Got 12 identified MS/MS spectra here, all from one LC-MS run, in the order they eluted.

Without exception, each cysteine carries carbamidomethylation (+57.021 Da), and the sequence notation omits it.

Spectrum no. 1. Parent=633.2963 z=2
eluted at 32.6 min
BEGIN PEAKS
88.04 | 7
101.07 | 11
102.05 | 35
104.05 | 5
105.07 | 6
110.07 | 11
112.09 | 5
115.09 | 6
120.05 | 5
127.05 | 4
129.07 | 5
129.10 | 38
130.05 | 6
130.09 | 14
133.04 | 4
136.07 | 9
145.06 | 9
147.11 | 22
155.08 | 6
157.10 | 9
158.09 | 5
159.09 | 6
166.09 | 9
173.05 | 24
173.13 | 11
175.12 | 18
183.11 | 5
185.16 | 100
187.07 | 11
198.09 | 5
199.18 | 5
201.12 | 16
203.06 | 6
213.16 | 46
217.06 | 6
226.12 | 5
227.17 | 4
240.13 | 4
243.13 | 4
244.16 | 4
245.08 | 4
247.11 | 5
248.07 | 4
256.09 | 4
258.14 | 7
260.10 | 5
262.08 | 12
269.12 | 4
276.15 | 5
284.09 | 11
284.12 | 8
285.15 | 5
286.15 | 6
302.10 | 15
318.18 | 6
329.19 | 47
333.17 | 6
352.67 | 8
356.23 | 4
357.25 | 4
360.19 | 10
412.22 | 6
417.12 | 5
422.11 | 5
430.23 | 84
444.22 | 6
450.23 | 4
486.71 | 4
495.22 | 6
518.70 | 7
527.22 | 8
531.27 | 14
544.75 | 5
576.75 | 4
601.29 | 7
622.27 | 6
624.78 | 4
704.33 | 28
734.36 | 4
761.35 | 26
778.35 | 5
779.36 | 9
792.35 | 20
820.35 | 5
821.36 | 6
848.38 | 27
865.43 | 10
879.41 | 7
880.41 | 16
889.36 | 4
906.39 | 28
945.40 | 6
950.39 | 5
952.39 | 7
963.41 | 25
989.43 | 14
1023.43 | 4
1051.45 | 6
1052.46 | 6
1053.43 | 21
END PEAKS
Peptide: LVM[Oxidation]NCTTPGEK, probability 99%
Peak labels:
147.11  y_1+ +K
276.15  y_2+ +E
333.17  y_3+ +G
430.23  y_4+ +P
531.27  y_5+ +T
792.35  y_7+ +CT
906.39  y_8+ +N
1053.43  y_9+ +M[Oxidation]
527.22  y_9++
576.75  y_10++ +V
213.16  b_2+ +LV
360.19  b_3+ +M[Oxidation]
129.10  y_1-H2O+
130.09  y_1-NH3+
258.14  y_2-H2O+
412.22  y_4-H2O+
889.36  y_8-NH3+
989.43  y_9-CH4SO+
495.22  y_9-CH4SO++
518.70  y_9-NH3++
544.75  y_10-CH4SO++
185.16  a_2+
601.29  prec-CH4SO++
624.78  prec-NH3++
284.12  PGE internal
422.11  M[Oxidation]NC internal
102.05  immonium E
104.05  immonium M
133.04  immonium C(cam)

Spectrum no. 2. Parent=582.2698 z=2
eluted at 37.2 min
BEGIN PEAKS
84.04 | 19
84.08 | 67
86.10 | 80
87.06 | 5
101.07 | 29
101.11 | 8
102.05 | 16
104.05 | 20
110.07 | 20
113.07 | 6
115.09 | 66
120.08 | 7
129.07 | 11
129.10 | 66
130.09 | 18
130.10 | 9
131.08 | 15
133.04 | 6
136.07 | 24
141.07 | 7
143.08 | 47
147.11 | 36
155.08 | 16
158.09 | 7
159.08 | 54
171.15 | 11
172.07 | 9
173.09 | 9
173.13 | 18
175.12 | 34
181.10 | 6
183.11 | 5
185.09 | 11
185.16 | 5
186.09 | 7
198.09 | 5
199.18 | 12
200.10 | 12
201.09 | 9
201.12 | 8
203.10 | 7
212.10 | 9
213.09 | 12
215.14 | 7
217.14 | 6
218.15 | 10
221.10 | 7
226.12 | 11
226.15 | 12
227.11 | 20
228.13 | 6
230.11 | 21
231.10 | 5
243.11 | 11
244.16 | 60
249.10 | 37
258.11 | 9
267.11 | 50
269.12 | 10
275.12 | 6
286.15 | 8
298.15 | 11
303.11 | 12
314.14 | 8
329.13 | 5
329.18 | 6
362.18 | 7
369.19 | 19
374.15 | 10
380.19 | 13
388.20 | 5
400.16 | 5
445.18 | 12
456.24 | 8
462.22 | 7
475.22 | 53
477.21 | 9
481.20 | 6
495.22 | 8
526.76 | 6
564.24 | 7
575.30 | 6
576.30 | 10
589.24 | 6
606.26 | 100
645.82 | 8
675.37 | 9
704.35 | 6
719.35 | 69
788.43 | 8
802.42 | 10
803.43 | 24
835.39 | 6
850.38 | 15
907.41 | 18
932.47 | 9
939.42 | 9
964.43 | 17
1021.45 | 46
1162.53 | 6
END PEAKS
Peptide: AAGGGMIMGNER, probability 99%
Peak labels:
175.12  y_1+ +R
475.22  y_4+ +GNE
606.26  y_5+ +M
719.35  y_6+ +I
850.38  y_7+ +M
907.41  y_8+ +G
964.43  y_9+ +G
1021.45  y_10+ +G
143.08  b_2+ +AA
200.10  b_3+ +G
314.14  b_5+ +GG
445.18  b_6+ +M
158.09  y_1-NH3+
286.15  y_2-H2O+
589.24  y_5-NH3+
115.09  a_2+
172.07  GGG internal
186.09  AGG internal
243.11  AGGG internal
303.11  MGN internal
84.04  immonium E-H2O
86.10  immonium L/I
87.06  immonium N
102.05  immonium E
104.05  immonium M

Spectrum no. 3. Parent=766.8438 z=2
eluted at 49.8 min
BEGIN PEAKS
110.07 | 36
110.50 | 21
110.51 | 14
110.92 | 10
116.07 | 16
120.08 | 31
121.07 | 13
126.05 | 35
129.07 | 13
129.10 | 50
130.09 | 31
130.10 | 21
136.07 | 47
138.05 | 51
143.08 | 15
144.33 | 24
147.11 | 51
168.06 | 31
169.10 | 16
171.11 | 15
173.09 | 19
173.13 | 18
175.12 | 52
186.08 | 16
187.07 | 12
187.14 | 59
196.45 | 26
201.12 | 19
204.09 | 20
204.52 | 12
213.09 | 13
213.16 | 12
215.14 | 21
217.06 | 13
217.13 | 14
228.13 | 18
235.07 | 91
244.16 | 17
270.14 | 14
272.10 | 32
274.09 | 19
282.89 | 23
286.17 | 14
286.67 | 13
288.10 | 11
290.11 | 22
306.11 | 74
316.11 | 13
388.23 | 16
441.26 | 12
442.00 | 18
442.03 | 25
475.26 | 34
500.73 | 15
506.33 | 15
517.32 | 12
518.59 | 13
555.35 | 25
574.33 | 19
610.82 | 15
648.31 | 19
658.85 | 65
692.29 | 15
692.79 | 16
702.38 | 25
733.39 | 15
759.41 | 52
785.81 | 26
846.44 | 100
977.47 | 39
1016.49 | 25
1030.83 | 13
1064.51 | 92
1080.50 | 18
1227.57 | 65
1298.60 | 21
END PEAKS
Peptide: M[Oxidation]SAYSMSGGAVSGGVR, probability 99%
Peak labels:
175.12  y_1+ +R
388.23  y_4+ +GGV
475.26  y_5+ +S
574.33  y_6+ +V
702.38  y_8+ +GA
759.41  y_9+ +G
846.44  y_10+ +S
977.47  y_11+ +M
1064.51  y_12+ +S
1227.57  y_13+ +Y
1298.60  y_14+ +A
235.07  b_2+ +M[Oxidation]S
306.11  b_3+ +A
217.06  b_2-H2O+
288.10  b_3-H2O+
228.13  GAV internal
136.07  immonium Y

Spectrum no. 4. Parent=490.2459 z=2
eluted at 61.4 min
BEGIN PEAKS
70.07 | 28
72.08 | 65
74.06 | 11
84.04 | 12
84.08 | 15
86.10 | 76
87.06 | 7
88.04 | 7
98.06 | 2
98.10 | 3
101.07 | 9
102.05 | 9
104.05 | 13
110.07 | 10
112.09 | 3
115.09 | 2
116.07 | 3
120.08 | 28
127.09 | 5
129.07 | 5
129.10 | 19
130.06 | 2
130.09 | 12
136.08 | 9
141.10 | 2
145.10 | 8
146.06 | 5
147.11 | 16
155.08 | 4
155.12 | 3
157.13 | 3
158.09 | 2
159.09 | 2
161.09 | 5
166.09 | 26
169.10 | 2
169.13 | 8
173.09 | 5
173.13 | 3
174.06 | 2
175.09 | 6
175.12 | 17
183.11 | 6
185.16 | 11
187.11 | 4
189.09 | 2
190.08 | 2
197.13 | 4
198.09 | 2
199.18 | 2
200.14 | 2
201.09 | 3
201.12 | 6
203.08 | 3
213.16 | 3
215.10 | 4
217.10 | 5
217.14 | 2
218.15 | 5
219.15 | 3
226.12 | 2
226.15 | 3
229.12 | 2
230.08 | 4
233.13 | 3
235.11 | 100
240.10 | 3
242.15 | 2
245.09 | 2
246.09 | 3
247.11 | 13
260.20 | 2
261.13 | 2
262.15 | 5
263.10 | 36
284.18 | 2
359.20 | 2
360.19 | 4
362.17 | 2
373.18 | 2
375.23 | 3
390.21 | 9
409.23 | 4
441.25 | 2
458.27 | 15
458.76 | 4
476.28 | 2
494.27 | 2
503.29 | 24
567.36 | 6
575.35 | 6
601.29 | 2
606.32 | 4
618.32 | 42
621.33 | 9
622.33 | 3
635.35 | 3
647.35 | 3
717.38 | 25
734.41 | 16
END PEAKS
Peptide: DFVDIQSR, probability 99%
Peak labels:
175.12  y_1+ +R
262.15  y_2+ +S
390.21  y_3+ +Q
503.29  y_4+ +I
618.32  y_5+ +D
717.38  y_6+ +V
263.10  b_2+ +DF
362.17  b_3+ +V
158.09  y_1-NH3+
373.18  y_3-NH3+
601.29  y_5-NH3+
245.09  b_2-H2O+
88.04  a_1+
235.11  a_2+
187.11  VD-CO internal
201.12  DI-CO internal
215.10  VD internal
229.12  DI internal
242.15  IQ internal
72.08  immonium V
84.04  immonium Q-NH3
86.10  immonium L/I
101.07  immonium Q
112.09  immonium R-NH3
120.08  immonium F

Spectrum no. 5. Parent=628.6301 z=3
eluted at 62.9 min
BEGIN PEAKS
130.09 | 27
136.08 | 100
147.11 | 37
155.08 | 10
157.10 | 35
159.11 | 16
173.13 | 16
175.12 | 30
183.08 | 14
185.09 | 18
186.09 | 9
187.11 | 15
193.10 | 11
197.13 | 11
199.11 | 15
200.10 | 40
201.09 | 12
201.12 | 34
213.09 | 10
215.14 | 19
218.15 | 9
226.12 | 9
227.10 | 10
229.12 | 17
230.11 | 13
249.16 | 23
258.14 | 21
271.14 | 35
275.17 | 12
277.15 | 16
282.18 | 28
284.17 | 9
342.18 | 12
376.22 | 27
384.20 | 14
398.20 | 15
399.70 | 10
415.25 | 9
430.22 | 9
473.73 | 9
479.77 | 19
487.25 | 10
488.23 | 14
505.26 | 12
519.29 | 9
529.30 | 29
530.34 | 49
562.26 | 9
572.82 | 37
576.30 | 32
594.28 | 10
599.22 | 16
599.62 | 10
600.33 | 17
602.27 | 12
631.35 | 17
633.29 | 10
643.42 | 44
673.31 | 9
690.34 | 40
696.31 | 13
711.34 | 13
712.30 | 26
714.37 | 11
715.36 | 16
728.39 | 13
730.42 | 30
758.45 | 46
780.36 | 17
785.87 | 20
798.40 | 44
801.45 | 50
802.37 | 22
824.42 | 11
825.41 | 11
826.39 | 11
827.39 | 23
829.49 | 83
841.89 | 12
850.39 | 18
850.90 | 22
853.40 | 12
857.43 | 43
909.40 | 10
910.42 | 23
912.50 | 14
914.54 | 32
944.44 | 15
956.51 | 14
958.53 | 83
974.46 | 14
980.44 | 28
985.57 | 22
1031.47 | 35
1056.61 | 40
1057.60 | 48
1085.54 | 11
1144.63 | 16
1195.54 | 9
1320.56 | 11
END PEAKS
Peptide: SPELRDEFGYNAETQK, probability 99%
Peak labels:
147.11  y_1+ +K
275.17  y_2+ +Q
376.22  y_3+ +T
505.26  y_4+ +E
576.30  y_5+ +A
690.34  y_6+ +N
853.40  y_7+ +Y
910.42  y_8+ +G
785.87  y_13++
850.39  y_14++ +E
599.62  y_15+++ +P
185.09  b_2+ +SP
827.39  b_7+
974.46  b_8+ +F
1031.47  b_9+ +G
130.09  y_1-NH3+
258.14  y_2-NH3+
487.25  y_4-H2O+
488.23  y_4-NH3+
673.31  y_6-NH3+
841.89  y_14-NH3++
157.10  a_2+
136.08  immonium Y
850.90  y_14++ 13C
Looks chimeric with: LSVEADIGGLKR (2+), giving y_1+ 175.12, b_2+ 201.12, y_5+ 530.34, y_6+ 643.42, y_7+ 758.45, y_8+ 829.49, y_9+ 958.53, y_11+ 1144.63

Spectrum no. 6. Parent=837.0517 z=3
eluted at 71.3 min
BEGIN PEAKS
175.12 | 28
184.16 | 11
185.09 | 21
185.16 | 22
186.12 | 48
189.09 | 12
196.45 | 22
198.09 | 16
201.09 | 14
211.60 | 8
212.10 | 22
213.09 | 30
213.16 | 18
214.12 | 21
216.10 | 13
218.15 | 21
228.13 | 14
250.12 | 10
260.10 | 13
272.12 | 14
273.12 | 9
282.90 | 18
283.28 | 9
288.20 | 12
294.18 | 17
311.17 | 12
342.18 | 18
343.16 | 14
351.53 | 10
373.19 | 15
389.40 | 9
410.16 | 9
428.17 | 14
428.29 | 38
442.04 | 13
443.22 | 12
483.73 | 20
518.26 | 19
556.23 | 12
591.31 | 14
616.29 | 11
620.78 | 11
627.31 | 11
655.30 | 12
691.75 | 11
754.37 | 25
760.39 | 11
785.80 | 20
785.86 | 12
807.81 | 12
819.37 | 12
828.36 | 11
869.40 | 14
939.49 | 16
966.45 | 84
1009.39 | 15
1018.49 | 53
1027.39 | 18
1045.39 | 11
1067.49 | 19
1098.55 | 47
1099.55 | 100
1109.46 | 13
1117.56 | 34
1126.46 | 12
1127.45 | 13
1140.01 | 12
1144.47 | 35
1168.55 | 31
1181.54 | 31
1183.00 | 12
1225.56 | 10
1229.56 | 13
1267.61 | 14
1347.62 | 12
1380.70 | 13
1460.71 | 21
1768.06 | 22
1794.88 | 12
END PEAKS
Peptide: ETESATHDSSVLANTPDYSSEIR, probability 99%
Peak labels:
175.12  y_1+ +R
288.20  y_2+ +I
591.31  y_5+ +SSE
754.37  y_6+ +Y
869.40  y_7+ +D
966.45  y_8+ +P
483.73  y_8++
1067.49  y_9+ +T
1181.54  y_10+ +N
1140.01  y_21++
1045.39  b_10+
1144.47  b_11+ +V
213.09  b_2-H2O+
1027.39  b_10-H2O+
1126.46  b_11-H2O+
428.17  NTPD internal

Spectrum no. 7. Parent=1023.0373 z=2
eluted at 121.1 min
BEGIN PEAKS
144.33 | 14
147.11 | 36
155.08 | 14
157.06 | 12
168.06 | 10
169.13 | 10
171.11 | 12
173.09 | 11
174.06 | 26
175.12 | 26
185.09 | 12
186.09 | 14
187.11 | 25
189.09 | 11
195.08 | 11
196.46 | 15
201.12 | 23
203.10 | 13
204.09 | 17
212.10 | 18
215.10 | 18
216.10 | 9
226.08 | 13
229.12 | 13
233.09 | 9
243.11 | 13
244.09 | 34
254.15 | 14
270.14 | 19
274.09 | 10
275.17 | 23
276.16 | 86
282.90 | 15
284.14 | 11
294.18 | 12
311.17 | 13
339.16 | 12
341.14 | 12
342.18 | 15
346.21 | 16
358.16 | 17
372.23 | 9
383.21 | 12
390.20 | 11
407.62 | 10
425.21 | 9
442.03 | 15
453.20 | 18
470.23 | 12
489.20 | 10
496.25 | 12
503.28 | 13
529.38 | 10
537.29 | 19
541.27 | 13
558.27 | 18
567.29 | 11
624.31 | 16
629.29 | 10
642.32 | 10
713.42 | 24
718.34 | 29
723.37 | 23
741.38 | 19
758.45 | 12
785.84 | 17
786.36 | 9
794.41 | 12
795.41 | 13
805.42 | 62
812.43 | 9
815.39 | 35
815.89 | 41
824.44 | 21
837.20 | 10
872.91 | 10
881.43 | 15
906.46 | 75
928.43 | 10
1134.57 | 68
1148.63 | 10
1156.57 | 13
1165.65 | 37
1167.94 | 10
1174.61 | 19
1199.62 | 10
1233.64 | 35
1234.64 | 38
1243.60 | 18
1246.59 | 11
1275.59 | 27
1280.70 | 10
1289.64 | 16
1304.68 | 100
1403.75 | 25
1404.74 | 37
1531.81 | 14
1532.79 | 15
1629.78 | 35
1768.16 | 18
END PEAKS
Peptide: ATVGGQQVAVIDTPGLFDTR, probability 99%
Peak labels:
175.12  y_1+ +R
276.16  y_2+ +T
805.42  y_7+
906.46  y_8+ +T
1134.57  y_10+ +ID
1233.64  y_11+ +V
1304.68  y_12+ +A
1403.75  y_13+ +V
1531.81  y_14+ +Q
173.09  b_2+ +AT
642.32  b_7+
741.38  b_8+ +V
812.43  b_9+ +A
155.08  b_2-H2O+
254.15  b_3-H2O+
311.17  b_4-H2O+
496.25  b_6-H2O+
624.31  b_7-H2O+
723.37  b_8-H2O+
794.41  b_9-H2O+
243.11  GGQ internal
342.18  VGGQ internal
795.41  b_9-H2O+ 13C
1234.64  y_11+ 13C
1404.74  y_13+ 13C
Looks chimeric with: LLDGEGGGSISSSSLSSSSLSSSSASTVTSTTK (3+), giving y_1+ 147.11, y_5+ 537.29, b_9+ 786.36, y_12+ 1156.57, y_13+ 1243.60

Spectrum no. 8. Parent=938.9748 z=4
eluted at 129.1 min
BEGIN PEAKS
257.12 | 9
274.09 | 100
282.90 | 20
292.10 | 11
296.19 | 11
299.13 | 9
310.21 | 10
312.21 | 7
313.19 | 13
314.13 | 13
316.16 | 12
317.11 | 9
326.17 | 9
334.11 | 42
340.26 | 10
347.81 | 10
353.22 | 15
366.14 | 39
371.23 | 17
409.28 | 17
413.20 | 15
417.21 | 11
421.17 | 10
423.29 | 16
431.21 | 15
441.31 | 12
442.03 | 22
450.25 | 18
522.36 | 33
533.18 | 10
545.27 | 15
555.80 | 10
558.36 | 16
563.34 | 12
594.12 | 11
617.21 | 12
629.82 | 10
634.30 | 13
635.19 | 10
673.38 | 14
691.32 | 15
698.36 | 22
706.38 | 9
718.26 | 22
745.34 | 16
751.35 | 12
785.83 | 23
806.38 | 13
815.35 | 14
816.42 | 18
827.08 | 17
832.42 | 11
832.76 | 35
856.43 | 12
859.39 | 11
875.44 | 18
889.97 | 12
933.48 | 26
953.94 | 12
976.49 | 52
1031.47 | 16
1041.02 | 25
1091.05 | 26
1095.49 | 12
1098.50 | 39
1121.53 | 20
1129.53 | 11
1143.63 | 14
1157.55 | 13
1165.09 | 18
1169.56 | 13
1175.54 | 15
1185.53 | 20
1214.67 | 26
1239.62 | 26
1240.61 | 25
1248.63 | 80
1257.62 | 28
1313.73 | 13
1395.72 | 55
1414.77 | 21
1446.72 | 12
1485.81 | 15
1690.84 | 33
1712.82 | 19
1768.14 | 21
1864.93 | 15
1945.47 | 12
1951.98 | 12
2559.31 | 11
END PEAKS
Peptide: IILTVTDSNDNAPAFTQSSYEATVAENKVDAQIVK, probability 90%
Peak labels:
558.36  y_5+
673.38  y_6+ +D
1143.63  y_10+
1214.67  y_11+ +A
1313.73  y_12+ +V
1414.77  y_13+ +T
1485.81  y_14+ +A
1951.98  y_18+
976.49  y_18++
1091.05  y_20++ +TQ
1248.63  y_23++ +PAF
832.76  y_23+++
856.43  y_24+++ +A
340.26  b_3+ +IIL
441.31  b_4+ +T
1257.62  b_12+
423.29  b_4-H2O+
522.36  b_5-H2O+
1169.56  b_11-NH3+
1239.62  b_12-H2O+
1240.61  b_12-NH3+
313.19  AQI internal
316.16  PAF internal
317.11  DSN internal
417.21  PAFT internal
545.27  PAFTQ internal

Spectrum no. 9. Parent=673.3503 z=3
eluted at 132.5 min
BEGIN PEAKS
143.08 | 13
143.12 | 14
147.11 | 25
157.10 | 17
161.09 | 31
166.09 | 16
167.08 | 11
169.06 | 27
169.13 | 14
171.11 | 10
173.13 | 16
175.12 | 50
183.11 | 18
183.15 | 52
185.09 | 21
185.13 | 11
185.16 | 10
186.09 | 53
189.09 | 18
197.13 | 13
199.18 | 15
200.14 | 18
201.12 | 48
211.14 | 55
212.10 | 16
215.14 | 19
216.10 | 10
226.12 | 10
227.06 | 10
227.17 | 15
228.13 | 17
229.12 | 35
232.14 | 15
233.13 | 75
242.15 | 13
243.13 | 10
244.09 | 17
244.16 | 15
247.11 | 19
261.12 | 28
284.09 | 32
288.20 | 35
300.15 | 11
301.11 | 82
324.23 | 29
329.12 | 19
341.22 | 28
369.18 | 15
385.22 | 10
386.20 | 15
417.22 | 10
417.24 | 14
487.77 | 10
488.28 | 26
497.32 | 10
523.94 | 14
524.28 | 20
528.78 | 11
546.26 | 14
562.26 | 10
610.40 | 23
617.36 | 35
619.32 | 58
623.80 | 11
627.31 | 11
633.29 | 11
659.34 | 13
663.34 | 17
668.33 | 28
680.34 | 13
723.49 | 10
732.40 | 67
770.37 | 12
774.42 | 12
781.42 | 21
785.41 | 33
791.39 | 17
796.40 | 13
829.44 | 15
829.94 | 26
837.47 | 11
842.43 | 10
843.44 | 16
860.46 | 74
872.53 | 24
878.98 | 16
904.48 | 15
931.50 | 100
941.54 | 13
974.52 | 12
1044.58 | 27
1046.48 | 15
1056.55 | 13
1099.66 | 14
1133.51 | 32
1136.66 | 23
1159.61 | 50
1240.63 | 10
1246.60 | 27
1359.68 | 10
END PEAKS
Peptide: TSPYPLILSFENHVDSAK, probability 90%
Peak labels:
147.11  y_1+ +K
770.37  y_7+
1046.48  y_9+ +FE
1133.51  y_10+ +S
1246.60  y_11+ +L
623.80  y_11++
1359.68  y_12+ +I
680.34  y_12++
785.41  y_14++ +PL
189.09  b_2+ +TS
659.34  b_6+
200.14  y_2-H2O+
201.12  y_2-NH3+
791.39  b_14-NH3++
161.09  a_2+

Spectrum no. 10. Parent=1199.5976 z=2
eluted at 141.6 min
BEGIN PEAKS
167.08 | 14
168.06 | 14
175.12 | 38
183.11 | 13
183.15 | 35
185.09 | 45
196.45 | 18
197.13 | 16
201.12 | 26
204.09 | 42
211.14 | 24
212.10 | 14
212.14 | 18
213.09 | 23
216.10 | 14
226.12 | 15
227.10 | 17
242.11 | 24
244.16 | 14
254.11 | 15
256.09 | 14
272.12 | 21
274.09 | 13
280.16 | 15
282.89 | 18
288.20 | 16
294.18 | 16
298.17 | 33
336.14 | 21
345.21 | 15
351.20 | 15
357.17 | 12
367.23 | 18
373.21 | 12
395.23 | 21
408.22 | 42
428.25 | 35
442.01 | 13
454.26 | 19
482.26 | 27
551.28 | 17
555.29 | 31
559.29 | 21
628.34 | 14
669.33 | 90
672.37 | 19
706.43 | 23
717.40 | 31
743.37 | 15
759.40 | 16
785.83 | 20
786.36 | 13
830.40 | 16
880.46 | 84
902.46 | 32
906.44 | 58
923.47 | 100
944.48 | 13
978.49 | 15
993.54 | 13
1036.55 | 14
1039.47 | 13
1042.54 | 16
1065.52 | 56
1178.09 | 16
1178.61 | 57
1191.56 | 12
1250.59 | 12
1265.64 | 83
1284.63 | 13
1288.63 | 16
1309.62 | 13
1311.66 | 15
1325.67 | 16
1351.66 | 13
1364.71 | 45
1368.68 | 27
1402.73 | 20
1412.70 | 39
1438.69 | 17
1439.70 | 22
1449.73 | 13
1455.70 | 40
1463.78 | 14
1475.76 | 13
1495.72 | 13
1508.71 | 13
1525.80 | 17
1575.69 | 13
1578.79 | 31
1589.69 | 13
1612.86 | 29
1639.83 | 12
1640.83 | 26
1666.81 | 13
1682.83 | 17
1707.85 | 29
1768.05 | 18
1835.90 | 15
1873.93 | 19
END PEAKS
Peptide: GMFLNQEDVVSLSSSSPQGFIR, probability 90%
Peak labels:
175.12  y_1+ +R
288.20  y_2+ +I
717.40  y_6+
978.49  y_9+ +SSS
1065.52  y_10+ +S
1178.61  y_11+ +L
1265.64  y_12+ +S
1364.71  y_13+ +V
1463.78  y_14+ +V
1578.79  y_15+ +D
1707.85  y_16+ +E
1835.90  y_17+ +Q
336.14  b_3+ +GMF

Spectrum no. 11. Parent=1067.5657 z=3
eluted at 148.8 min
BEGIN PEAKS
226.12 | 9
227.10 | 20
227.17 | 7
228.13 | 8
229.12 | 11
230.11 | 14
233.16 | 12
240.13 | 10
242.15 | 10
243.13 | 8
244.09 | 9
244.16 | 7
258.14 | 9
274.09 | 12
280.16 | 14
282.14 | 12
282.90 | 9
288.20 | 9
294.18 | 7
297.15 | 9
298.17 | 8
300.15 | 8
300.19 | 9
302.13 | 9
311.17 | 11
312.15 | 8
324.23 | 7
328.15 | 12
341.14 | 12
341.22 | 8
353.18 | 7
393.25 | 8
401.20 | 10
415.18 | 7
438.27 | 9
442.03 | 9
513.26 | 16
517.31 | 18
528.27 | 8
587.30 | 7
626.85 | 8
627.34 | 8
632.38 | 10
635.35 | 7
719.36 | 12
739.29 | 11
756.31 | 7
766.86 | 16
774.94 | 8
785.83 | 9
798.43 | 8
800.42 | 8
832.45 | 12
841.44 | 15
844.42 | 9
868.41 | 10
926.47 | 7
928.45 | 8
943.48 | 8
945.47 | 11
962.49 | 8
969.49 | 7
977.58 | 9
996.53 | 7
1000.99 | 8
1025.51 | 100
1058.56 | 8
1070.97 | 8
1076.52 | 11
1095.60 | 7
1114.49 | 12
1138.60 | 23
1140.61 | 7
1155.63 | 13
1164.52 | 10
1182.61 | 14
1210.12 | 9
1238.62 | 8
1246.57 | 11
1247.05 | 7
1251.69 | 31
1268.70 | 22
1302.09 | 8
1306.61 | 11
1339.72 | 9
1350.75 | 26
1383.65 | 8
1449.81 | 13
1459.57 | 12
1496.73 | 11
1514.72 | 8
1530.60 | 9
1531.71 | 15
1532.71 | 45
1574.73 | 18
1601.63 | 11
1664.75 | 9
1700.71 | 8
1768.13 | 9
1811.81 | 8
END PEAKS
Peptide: SVDPENNPTLSEVLQQVVLLPESVHMAVR, probability 90%
Peak labels:
1025.51  y_9+
513.26  y_9++
1138.60  y_10+ +L
1251.69  y_11+ +L
1350.75  y_12+ +V
1449.81  y_13+ +V
302.13  b_3+ +SVD
756.31  b_7+
739.29  b_7-NH3+
312.15  VDP internal
324.23  LLP internal
341.14  PEN internal
341.22  VLQ internal
528.27  PTLSE internal

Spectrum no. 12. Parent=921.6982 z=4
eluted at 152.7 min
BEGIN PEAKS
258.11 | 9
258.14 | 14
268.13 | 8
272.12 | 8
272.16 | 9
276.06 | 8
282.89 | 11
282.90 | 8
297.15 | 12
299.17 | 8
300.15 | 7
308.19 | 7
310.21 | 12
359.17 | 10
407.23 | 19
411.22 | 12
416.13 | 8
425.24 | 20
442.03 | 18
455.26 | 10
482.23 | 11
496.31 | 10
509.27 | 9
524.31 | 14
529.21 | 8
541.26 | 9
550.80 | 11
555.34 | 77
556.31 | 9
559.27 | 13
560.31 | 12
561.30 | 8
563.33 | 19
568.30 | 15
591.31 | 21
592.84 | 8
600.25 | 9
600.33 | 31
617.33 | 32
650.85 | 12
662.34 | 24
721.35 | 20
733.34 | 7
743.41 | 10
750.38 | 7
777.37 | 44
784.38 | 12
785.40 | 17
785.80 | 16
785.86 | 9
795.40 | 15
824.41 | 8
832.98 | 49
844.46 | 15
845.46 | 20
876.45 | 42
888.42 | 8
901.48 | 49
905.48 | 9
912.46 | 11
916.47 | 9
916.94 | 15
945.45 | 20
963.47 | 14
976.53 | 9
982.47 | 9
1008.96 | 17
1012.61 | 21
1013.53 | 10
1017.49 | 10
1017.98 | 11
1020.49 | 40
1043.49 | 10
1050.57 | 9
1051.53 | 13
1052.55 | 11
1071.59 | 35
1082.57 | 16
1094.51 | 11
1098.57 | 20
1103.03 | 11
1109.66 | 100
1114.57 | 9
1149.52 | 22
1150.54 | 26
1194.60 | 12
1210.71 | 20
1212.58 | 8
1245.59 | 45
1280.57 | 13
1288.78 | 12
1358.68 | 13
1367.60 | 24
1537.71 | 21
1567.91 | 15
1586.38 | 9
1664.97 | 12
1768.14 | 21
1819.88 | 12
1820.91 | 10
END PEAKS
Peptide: HITIGGLHAAEVTSSDENGGSIGLSMEGSVDTSLGER, probability 90%
Peak labels:
561.30  y_5+
662.34  y_6+ +T
777.37  y_7+ +D
963.47  y_9+ +SV
1020.49  y_10+ +G
1149.52  y_11+ +E
1280.57  y_12+ +M
1367.60  y_13+ +S
1537.71  y_15+ +GL
550.80  b_11++
600.33  b_12++ +V
650.85  b_13++ +T
795.40  b_16++ +SSD
916.94  b_18++ +EN
945.45  b_19++ +G
1082.57  b_11-H2O+
1008.96  b_21-NH3++
258.14  GSI internal
272.12  AAE internal
272.16  TIG internal
300.15  AEV internal

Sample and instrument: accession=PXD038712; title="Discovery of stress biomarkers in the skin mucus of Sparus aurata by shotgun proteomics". Source organism: Sparus aurata. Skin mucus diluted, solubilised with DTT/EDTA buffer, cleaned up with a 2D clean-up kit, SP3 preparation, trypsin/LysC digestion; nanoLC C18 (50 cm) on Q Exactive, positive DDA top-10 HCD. Recorded for this sample: material: skin mucus; treatment: hypoxia. The peptides result from digestion with trypsin. The peptides were measured on Q Exactive.